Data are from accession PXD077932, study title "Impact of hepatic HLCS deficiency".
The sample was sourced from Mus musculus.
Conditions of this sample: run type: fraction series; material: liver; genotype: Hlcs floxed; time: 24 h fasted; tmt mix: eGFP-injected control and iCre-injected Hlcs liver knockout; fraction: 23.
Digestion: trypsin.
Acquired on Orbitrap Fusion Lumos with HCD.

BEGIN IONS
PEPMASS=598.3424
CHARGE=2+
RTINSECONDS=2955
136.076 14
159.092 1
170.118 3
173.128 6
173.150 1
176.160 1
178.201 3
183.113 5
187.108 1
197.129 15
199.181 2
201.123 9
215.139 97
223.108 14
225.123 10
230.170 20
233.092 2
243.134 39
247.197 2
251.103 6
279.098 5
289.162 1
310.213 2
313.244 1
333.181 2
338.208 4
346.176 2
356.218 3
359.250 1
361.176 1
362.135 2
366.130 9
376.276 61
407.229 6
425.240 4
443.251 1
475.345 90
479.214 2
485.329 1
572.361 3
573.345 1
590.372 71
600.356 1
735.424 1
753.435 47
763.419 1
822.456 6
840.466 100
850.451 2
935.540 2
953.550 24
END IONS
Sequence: EIISYDVK(+229.16), near certain
Error: +0.3 ppm
Matched intensity: 93%
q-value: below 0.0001
Source protein: N-acylneuraminate cytidylyltransferase (Cmas, Q99KK2)
Organism: Mus musculus
Identified fragments:
ion	m/z
y1	376.276
y2	475.345
y3	590.372
y4	753.435
y5	840.466
y6	953.550
b2	243.134
b3	356.218
b4	443.251
y1-NH3	359.250
y3-H2O	572.361
y3-NH3	573.345
y4-H2O	735.424
y5-H2O	822.456
y6-H2O	935.540
b2-H2O	225.123
b3-H2O	338.208
b4-H2O	425.240
a2	215.139
int. IS-CO	173.128
int. IS-H2O	183.113
int. IS	201.123
int. SY-CO	223.108
int. SY-H2O	233.092
int. SY	251.103
int. YD	279.098
int. SYD	366.130
int. ISYD	479.214
Y immonium	136.076
whole tag	230.170